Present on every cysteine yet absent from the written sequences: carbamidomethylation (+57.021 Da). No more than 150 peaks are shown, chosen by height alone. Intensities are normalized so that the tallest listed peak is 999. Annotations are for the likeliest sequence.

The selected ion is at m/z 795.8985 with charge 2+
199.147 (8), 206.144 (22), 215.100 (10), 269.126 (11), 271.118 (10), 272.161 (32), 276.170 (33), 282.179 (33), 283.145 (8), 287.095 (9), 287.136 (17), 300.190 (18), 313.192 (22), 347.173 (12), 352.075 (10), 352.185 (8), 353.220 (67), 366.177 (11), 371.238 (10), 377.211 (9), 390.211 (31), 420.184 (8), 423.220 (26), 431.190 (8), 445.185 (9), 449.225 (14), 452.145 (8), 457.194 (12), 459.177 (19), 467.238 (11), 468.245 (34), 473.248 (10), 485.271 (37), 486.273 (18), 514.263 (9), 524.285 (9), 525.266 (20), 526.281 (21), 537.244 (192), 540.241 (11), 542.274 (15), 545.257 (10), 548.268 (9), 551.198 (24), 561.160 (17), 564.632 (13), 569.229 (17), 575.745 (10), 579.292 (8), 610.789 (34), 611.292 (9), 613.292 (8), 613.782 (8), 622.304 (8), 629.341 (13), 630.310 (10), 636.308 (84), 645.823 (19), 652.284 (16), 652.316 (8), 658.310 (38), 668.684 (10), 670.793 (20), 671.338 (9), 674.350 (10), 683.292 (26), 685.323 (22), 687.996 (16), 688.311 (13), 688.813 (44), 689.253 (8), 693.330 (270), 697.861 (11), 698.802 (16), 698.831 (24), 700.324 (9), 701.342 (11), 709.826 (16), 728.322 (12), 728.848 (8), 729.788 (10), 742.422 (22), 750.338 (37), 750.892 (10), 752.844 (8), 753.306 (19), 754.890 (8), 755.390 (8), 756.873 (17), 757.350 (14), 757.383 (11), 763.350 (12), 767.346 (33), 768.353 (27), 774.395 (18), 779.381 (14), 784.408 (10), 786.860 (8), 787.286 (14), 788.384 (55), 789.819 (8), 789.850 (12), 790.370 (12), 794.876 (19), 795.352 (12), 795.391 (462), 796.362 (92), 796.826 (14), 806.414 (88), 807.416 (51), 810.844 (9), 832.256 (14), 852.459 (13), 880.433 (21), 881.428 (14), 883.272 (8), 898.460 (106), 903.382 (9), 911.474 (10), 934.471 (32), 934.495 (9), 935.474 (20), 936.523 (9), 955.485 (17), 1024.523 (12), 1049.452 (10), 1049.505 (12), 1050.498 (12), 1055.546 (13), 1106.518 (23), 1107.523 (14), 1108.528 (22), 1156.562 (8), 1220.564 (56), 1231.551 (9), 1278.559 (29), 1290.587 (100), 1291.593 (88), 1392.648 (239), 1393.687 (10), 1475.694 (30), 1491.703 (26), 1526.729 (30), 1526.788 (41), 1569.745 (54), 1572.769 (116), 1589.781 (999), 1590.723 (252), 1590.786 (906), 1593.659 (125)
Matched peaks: 276.170 [y2+], 390.211 [y3+], 537.244 [y4+], 636.308 [y5+], 693.330 [y6+], 806.414 [y7+], 934.471 [y8+], 1049.505 [y9+], 525.266 [y9++], 1106.518 [y10+], 1220.564 [y11+], 610.789 [y11++], 1392.648 [y13+], 1491.703 [y14+], 199.147 [b2+], 300.190 [b3+], 485.271 [b5+], 898.460 [b9+], 955.485 [b10+], 473.248 [y4-CH4SO+], 742.422 [y7-CH4SO+], 545.257 [y10-NH3++], 1156.562 [y11-CH4SO+], 688.311 [y13-NH3++], 282.179 [b3-H2O+], 353.220 [b4-H2O+], 468.245 [b5-NH3+], 524.285 [b6-H2O+], 880.433 [b9-H2O+], 1590.786 [parent+], 269.126 [int. TAN-H2O], 272.161 [int. VTA], 287.095 [int. NGD], 287.136 [int. TAN], 486.273 [b5+ 13C], 611.292 [y11++ 13C], 807.416 [y7+ 13C], 935.474 [y8+ 13C], 1107.523 [y10+ 13C]
Proposed peptide: VVTANGDQLGVM[+15.9949]NTR, probability 99%
PTMs: oxidation on M12
Chemical formula: C64H111N21O24S
Precursor error: -0.4 ppm
Backbone bonds with an ion: 13 of 14
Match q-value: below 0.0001
Protein's organism: Akkermansia muciniphila

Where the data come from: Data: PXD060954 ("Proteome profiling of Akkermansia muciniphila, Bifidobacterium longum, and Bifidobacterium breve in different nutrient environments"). Source species: Akkermansia muciniphila ATCC BAA-835. Conditions of this sample: strain: ATCC BAA-835; treatment: monoculture; medium: BHI base medium; material: cell pellet; time: 24 h. The proteins were cleaved with trypsin. The instrument in this experiment was timsTOF Pro.